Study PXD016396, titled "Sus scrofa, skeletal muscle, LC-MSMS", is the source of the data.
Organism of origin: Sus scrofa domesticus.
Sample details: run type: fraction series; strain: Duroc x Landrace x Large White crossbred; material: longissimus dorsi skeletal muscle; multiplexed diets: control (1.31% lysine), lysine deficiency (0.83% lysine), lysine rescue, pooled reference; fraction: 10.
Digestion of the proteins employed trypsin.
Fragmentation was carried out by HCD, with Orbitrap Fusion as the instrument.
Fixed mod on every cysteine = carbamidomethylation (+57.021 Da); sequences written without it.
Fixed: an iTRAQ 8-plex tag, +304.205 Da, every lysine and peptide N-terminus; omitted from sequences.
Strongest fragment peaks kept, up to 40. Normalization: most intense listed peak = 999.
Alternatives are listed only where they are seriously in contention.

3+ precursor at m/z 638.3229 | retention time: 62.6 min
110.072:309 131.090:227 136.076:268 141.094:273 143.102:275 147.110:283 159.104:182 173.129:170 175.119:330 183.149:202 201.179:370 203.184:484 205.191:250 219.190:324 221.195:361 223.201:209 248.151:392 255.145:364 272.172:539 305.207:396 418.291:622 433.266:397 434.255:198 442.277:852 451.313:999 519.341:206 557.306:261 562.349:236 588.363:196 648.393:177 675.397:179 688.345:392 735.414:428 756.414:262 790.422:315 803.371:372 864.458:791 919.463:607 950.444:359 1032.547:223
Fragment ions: 175.119: y1; 255.145: y2-NH3; 272.172: y2; 418.291: b1; 442.277: y4; 519.341: b2; 557.306: y5; 588.363: b3-H2O; 688.345: y6; 735.414: b4; 803.371: y7; 864.458: b5; 950.444: y8
Candidate: LTSEEVFDMDGIPR (prob. 0.99)
Mods: only the fixed ones | Formula: C76[13C]7H133N20[15N]O28S | Mass error: -4.5 ppm | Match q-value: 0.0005 | Measured neutral mass: 1911.947 Da
Likely also present: QLEDELVSLQK (3+), giving 675.397: b3; 790.422: b4; 919.463: b5; 1032.547: b6